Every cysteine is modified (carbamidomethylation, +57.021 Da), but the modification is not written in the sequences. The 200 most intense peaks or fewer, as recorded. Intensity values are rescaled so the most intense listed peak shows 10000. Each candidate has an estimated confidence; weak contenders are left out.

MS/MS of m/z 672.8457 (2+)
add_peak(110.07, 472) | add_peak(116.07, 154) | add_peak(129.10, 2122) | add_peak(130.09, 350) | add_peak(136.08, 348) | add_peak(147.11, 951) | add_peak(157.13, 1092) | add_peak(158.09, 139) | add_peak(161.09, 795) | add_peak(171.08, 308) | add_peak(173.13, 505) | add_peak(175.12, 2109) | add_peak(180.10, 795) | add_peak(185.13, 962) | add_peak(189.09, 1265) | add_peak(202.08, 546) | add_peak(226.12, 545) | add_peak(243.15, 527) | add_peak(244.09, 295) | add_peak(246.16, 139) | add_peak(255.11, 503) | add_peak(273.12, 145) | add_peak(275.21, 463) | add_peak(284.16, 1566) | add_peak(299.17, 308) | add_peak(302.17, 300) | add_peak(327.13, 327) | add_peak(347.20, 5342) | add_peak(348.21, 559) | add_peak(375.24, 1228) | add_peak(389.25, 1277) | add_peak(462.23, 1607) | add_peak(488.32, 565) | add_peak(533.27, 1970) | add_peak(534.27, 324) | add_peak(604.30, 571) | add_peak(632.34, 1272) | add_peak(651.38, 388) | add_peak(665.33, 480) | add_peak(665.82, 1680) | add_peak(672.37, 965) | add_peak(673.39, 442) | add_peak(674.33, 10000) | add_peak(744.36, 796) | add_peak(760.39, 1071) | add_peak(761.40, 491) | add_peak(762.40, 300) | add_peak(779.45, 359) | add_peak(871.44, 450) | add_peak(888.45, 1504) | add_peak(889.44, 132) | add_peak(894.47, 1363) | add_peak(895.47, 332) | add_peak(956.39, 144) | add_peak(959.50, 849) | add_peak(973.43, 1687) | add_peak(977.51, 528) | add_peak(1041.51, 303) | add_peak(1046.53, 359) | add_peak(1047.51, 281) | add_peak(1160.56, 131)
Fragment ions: 347.20 (y3), 175.12 (y1), 533.27 (y5), 462.23 (y4), 888.45 (y8), 632.34 (y6), 157.13 (a2), 760.39 (y7), 185.13 (b2), 959.50 (y9), 348.21 (y3 isotope), 202.08 (int. NS), 255.11 (int. ANS-H2O), 871.44 (y8-NH3), 1046.53 (y10), 534.27 (y5 isotope), 299.17 (b3), 273.12 (int. ANS), 246.16 (y2), 158.09 (y1-NH3), 1160.56 (y11)
Candidate: IANSAQQVAN(+0.98)TAR
Estimated probability: 99%
Modified residues: deamidation on N10; Calculated mass: 1343.6793 Da; Cleavages seen: 11 of 12; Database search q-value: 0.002; Measured neutral mass: 1343.677 Da; Order not fixed by the main ion series: I1-A2

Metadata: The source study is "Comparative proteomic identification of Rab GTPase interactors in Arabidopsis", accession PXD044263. The sample was sourced from Arabidopsis thaliana. Recorded for this sample: strain: Col-0; material: roots; treatment: naphthyl acetic acid; dose: 5 µM; time: 3 days after treatment (17 days growth); medium: 0.3x Murashige and Skoog, 1% sucrose, liquid; extract: anti-GFP co-immunoprecipitation of crosslinked microsomes. Digestion of the proteins employed trypsin. Mass spectrometer used: Q Exactive.